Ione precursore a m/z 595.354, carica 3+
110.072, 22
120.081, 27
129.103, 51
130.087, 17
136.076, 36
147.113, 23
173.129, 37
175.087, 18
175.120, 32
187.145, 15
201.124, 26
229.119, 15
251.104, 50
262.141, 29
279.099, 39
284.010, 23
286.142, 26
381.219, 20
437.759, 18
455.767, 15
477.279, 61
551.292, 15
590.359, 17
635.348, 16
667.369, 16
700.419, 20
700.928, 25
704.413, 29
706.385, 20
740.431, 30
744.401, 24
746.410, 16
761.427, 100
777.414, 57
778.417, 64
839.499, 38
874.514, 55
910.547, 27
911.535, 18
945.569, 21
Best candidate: DGLVKVQVALGNISSKR (prob. 99%)
Mods: none
Molecular formula: C77H138N24O24
Backbone bonds with an ion: 10 of 16
From protein: Dynactin subunit 3 (DCTN3, O75935)
Location: 35-51
Taxon: Homo sapiens
Precursor neutral mass: 1783.040 Da
Explained peaks:
175.120	y1+
477.279	y4+
590.359	y5+
704.413	y6+
761.427	y7+
381.219	y7++
874.514	y8+
437.759	y8++
700.419	y13++
286.142	b3+
740.431	b7+
839.499	b8+
910.547	b9+
455.767	b9++
744.401	y7-NH3+
173.129	IS-CO internal
201.124	IS internal

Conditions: The biological material was derived from Homo sapiens. MS/MS fragmentation: HCD.